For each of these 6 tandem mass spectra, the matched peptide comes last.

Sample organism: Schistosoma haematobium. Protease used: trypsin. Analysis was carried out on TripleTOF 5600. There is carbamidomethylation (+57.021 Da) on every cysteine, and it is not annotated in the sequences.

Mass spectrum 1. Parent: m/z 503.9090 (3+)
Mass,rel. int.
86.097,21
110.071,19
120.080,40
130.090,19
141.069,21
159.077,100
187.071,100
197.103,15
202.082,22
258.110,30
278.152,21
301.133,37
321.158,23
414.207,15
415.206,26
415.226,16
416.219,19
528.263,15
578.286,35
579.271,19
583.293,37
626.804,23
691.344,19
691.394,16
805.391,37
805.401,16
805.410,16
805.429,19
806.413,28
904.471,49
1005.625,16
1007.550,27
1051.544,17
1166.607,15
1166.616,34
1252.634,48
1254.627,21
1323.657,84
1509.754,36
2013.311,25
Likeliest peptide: DAASGGFVNLYHMK
Confidence in the match: 99%
Modified residues: none | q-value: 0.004
Labelled peaks: 86.097: imm L/I, 110.071: imm H, 120.080: imm F, 159.077: a2, 187.071: b2, 202.082: SGG internal, 258.110: b3, 278.152: y2, 415.206: y3, 578.286: y4, 583.293: y10++, 626.804: y11++, 805.401: y6, 904.471: y7, 1051.544: y8, 1252.634: y11, 1323.657: y12

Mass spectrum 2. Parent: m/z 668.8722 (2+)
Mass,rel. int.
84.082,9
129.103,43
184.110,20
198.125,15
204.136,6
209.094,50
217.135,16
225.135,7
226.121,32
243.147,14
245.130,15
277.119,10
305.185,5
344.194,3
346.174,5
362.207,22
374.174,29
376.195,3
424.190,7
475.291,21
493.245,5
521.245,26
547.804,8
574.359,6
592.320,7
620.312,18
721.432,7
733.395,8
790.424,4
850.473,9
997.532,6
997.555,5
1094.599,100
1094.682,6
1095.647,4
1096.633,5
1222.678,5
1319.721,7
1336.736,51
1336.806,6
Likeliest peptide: NKPFEFVIGTGK
Confidence in the match: 99%
Modified residues: none | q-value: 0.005
Labelled peaks: 84.082: imm K-NH3, 129.103: y1-H2O, 204.136: y2, 217.135: PF-CO internal, 225.135: b2-H2O, 226.121: b2-NH3, 243.147: b2, 245.130: PF internal, 277.119: FE internal, 305.185: y3, 344.194: y4-H2O, 362.207: y4, 374.174: PFE internal, 424.190: FEF internal, 475.291: y5, 521.245: PFEF internal, 547.804: y10++, 574.359: y6, 620.312: PFEFV internal, 721.432: y7, 733.395: PFEFVI internal, 850.473: y8, 1094.599: y10, 1336.736: parent

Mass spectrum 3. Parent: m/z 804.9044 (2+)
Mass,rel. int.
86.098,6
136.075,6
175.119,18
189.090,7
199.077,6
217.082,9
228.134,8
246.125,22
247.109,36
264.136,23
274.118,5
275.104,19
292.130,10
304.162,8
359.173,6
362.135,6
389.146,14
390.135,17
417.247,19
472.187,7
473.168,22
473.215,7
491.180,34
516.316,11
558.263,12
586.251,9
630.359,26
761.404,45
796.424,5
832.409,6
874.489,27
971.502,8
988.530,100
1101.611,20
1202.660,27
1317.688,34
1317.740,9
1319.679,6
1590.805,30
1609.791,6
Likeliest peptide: QYDTINLMNVLER
Confidence in the match: 99%
Modified residues: none | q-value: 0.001
Labelled peaks: 86.098: imm L/I, 136.075: imm Y, 175.119: y1, 189.090: DT-CO internal, 217.082: DT internal, 228.134: IN internal, 264.136: a2, 274.118: b2-H2O, 275.104: b2-NH3, 292.130: b2, 304.162: y2, 359.173: NLM internal, 389.146: b3-H2O, 390.135: b3-NH3, 417.247: y3, 491.180: b4-NH3, 516.316: y4, 630.359: y5, 761.404: y6, 874.489: y7, 971.502: y8-NH3, 988.530: y8, 1101.611: y9, 1202.660: y10, 1317.688: y11

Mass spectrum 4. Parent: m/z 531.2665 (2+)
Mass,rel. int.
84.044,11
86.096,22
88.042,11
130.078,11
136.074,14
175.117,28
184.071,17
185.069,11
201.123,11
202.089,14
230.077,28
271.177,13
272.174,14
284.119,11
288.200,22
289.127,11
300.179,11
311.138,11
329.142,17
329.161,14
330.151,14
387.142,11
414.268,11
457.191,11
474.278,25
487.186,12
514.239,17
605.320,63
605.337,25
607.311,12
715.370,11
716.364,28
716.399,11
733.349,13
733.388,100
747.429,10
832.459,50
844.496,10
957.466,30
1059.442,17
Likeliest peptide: NDVQMWIR
Confidence in the match: 99%
Modified residues: none | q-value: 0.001
Labelled peaks: 84.044: imm Q-NH3, 86.096: imm L/I, 175.117: y1, 230.077: b2, 271.177: y2-NH3, 288.200: y2, 311.138: b3-H2O, 329.142: b3, 474.278: y3, 605.320: y4, 716.364: y5-NH3, 733.388: y5, 832.459: y6

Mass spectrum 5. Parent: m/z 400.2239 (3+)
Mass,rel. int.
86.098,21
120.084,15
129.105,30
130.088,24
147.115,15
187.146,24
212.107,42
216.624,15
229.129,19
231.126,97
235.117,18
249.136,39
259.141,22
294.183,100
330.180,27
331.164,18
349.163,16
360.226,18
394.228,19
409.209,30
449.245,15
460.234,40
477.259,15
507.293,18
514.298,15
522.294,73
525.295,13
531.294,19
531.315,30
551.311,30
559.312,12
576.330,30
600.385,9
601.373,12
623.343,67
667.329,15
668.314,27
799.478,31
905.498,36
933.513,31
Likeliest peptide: KHPNVTLDFK
Confidence in the match: 99%
Modified residues: none | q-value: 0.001
Labelled peaks: 86.098: imm L/I, 120.084: imm F, 130.088: y1-NH3, 147.115: y1, 249.136: b2-NH3, 294.183: y2, 330.180: b6-H2O++, 349.163: HPN internal, 394.228: parent-H2O+++, 409.209: y3, 460.234: b4-NH3, 477.259: b4, 522.294: y4, 559.312: b5-NH3, 576.330: b5, 623.343: y5, 905.498: b8, 933.513: y8

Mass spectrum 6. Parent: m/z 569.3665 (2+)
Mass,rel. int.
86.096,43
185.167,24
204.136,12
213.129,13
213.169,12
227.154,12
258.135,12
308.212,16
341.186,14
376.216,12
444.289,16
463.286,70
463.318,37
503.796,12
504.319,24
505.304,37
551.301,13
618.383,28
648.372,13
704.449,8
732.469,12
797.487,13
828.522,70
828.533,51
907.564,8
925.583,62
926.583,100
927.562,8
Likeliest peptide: IVPPILTSLGK
Confidence in the match: 99%
Modified residues: none | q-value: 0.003
Labelled peaks: 86.096: imm L/I, 185.167: a2, 204.136: y2, 463.286: y9++, 504.319: y10-NH3++, 505.304: y5, 618.383: y6, 828.522: y8, 907.564: y9-H2O, 925.583: y9